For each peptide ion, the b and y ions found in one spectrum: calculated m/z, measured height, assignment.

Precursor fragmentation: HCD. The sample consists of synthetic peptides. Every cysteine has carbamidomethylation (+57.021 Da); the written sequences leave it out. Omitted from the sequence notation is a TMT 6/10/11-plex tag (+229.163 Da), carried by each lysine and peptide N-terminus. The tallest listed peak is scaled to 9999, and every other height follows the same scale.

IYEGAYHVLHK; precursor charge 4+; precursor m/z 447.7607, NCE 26
1. 257.171 ... 1100 (y_2^2+)
2. 288.187 ... 600 (y_5^3+)
3. 313.713 ... 400 (y_3^2+)
4. 342.541 ... 2800 (y_6^3+)
5. 343.254 ... 4199 (b_1)
6. 363.247 ... 1200 (y_4^2+)
7. 366.220 ... 1200 (y_7^3+)
8. 376.276 ... 3899 (y_1)
9. 385.228 ... 3899 (y_8^3+)
10. 431.777 ... 5097 (y_5^2+)
11. 506.318 ... 8100 (b_2)
12. 513.308 ... 7099 (y_6^2+)
13. 532.274 ... 1500 (b_7^2+)
14. 548.827 ... 2400 (y_7^2+)
15. 577.338 ... 9999 (y_8^2+)
16. 581.808 ... 1200 (b_8^2+)
17. 626.419 ... 2300 (y_3)
18. 635.360 ... 2600 (b_3)
19. 638.350 ... 400 (b_9^2+)
20. 641.859 ... 1200 (y_9^2+)
21. 692.382 ... 4299 (b_4)
22. 725.487 ... 1000 (y_4)
23. 763.419 ... 2099 (b_5)

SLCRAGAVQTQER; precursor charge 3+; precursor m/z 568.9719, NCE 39
1. 175.119 ... 9999 (y_1)
2. 304.162 ... 1000 (y_2)
3. 317.202 ... 3300 (b_1)
4. 373.713 ... 1000 (b_4^2+)
5. 430.286 ... 4599 (b_2)
6. 432.220 ... 1100 (y_3)
7. 437.742 ... 800 (b_6^2+)
8. 473.261 ... 3701 (b_7^2+)
9. 522.795 ... 3401 (b_8^2+)
10. 533.268 ... 3100 (y_4)
11. 558.299 ... 400 (y_10^2+)
12. 586.824 ... 3501 (b_9^2+)
13. 590.317 ... 1800 (b_3)
14. 637.348 ... 1300 (b_10^2+)
15. 661.326 ... 3401 (y_5)
16. 694.857 ... 500 (y_12^2+)
17. 760.395 ... 2800 (y_6)
18. 765.898 ... 1100 (b_12^2+)
19. 831.432 ... 1400 (y_7)
20. 888.453 ... 4299 (y_8)
21. 945.514 ... 400 (b_7)
22. 959.490 ... 3999 (y_9)
23. 1044.582 ... 500 (b_8)

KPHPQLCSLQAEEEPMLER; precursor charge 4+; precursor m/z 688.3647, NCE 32
1. 175.119 ... 1800 (y_1)
2. 304.162 ... 600 (y_2)
3. 323.173 ... 2800 (y_5^2+)
4. 349.555 ... 500 (b_5^3+)
5. 387.250 ... 800 (b_6^3+)
6. 411.274 ... 2199 (b_3^2+)
7. 417.246 ... 1200 (y_3)
8. 440.593 ... 1000 (b_7^3+)
9. 469.604 ... 1400 (b_8^3+)
10. 507.299 ... 800 (b_9^3+)
11. 523.829 ... 1300 (b_5^2+)
12. 549.985 ... 4199 (b_10^3+)
13. 573.664 ... 1899 (b_11^3+)
14. 580.371 ... 1100 (b_6^2+)
15. 616.678 ... 800 (b_12^3+)
16. 645.339 ... 9999 (y_5)
17. 660.387 ... 2300 (b_7^2+)
18. 703.903 ... 3701 (b_8^2+)
19. 760.445 ... 4499 (b_9^2+)
20. 774.381 ... 2500 (y_6)
21. 821.540 ... 900 (b_3)
22. 824.474 ... 4299 (b_10^2+)
23. 859.447 ... 400 (b_18^3+)
24. 859.992 ... 2300 (b_11^2+)
25. 903.424 ... 2800 (y_7)
26. 924.514 ... 800 (b_12^2+)
27. 989.035 ... 400 (b_13^2+)
28. 1032.467 ... 1300 (y_8)
29. 1103.504 ... 2400 (y_9)

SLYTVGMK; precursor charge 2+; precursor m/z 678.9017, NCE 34
1. 317.202 ... 6899 (b_1)
2. 376.276 ... 5800 (y_1)
3. 430.286 ... 7001 (b_2)
4. 507.316 ... 1899 (y_2)
5. 564.338 ... 9999 (y_3)
6. 593.350 ... 5600 (b_3)
7. 663.406 ... 4799 (y_4)
8. 694.397 ... 5698 (b_4)
9. 764.454 ... 5698 (y_5)
10. 793.466 ... 3300 (b_5)
11. 850.487 ... 2099 (b_6)
12. 927.517 ... 3798 (y_6)
13. 981.528 ... 1100 (b_7)
14. 1040.601 ... 1800 (y_7)

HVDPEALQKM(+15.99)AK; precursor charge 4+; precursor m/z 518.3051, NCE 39
1. 184.118 ... 600 (b_1^2+)
2. 233.652 ... 300 (b_2^2+)
3. 291.166 ... 6098 (b_3^2+)
4. 297.678 ... 100 (y_3^2+)
5. 339.692 ... 1000 (b_4^2+)
6. 367.229 ... 4899 (b_1)
7. 376.276 ... 1700 (y_1)
8. 404.214 ... 2199 (b_5^2+)
9. 439.732 ... 1200 (b_6^2+)
10. 447.313 ... 1500 (y_2)
11. 466.298 ... 1700 (b_2)
12. 476.307 ... 2300 (y_4^2+)
13. 497.299 ... 300 (y_9^3+)
14. 540.336 ... 2500 (y_5^2+)
15. 581.324 ... 9999 (b_3)
16. 594.348 ... 600 (y_3)
17. 596.878 ... 1500 (y_6^2+)
18. 632.397 ... 1400 (y_7^2+)
19. 678.377 ... 200 (b_4)
20. 696.918 ... 500 (y_8^2+)
21. 745.444 ... 500 (y_9^2+)
22. 807.420 ... 800 (b_5)
23. 878.457 ... 1000 (b_6)

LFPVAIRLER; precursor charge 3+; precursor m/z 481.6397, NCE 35
1. 175.119 ... 4399 (y_1)
2. 287.177 ... 200 (y_4^2+)
3. 304.162 ... 300 (y_2)
4. 343.254 ... 1700 (b_1)
5. 379.238 ... 600 (y_6^2+)
6. 417.246 ... 1400 (y_3)
7. 477.298 ... 2700 (y_8^2+)
8. 490.323 ... 9999 (b_2)
9. 513.837 ... 1200 (b_7^2+)
10. 550.832 ... 3100 (y_9^2+)
11. 573.347 ... 100 (y_4)
12. 587.375 ... 200 (b_3)
13. 634.900 ... 3798 (b_9^2+)
14. 686.431 ... 1700 (y_5)
15. 757.468 ... 1400 (y_6)
16. 870.565 ... 200 (b_6)
17. 953.589 ... 400 (y_8)

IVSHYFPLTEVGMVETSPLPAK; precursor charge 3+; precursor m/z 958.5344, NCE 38
1. 272.686 ... 600 (y_3^2+)
2. 333.710 ... 1500 (b_4^2+)
3. 343.254 ... 800 (b_1)
4. 376.276 ... 2800 (y_1)
5. 415.242 ... 2300 (b_5^2+)
6. 442.323 ... 600 (b_2)
7. 447.313 ... 500 (y_2)
8. 488.776 ... 3200 (b_6^2+)
9. 529.355 ... 900 (b_3)
10. 537.303 ... 800 (b_7^2+)
11. 544.366 ... 9999 (y_3)
12. 593.845 ... 1400 (b_8^2+)
13. 644.369 ... 700 (b_9^2+)
14. 657.450 ... 600 (y_4)
15. 666.414 ... 2099 (b_4)
16. 708.890 ... 1999 (b_10^2+)
17. 754.502 ... 4099 (y_5)
18. 758.424 ... 800 (b_11^2+)
19. 786.935 ... 3000 (b_12^2+)
20. 829.477 ... 2600 (b_5)
21. 841.534 ... 1200 (y_6)
22. 852.455 ... 300 (b_13^2+)
23. 942.582 ... 1100 (y_7)
24. 949.529 ... 400 (y_16^2+)
25. 976.545 ... 3999 (b_6)
26. 1071.625 ... 700 (y_8)
27. 1073.598 ... 100 (b_7)
28. 1170.693 ... 300 (y_9)
29. 1186.682 ... 300 (b_8)
30. 1358.755 ... 300 (y_11)
31. 1416.772 ... 200 (b_10)

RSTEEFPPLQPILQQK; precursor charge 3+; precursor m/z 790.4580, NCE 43
1. 237.155 ... 100 (b_2^2+)
2. 287.679 ... 200 (b_3^2+)
3. 352.200 ... 1300 (b_4^2+)
4. 373.242 ... 100 (y_4^2+)
5. 376.276 ... 4299 (y_1)
6. 386.271 ... 700 (b_1)
7. 416.722 ... 5097 (b_5^2+)
8. 478.311 ... 100 (y_6^2+)
9. 490.256 ... 4699 (b_6^2+)
10. 504.334 ... 3798 (y_2)
11. 538.782 ... 9999 (b_7^2+)
12. 574.351 ... 200 (b_3)
13. 587.309 ... 1999 (b_8^2+)
14. 632.393 ... 2700 (y_3)
15. 643.851 ... 800 (b_9^2+)
16. 695.935 ... 100 (y_10^2+)
17. 703.394 ... 1000 (b_4)
18. 707.880 ... 600 (b_10^2+)
19. 745.477 ... 2900 (y_4)
20. 832.436 ... 3300 (b_5)
21. 858.561 ... 500 (y_5)
22. 933.520 ... 200 (b_14^2+)
23. 955.614 ... 2199 (y_6)
24. 979.505 ... 1999 (b_6)
25. 1286.694 ... 300 (b_9)
26. 1414.753 ... 300 (b_10)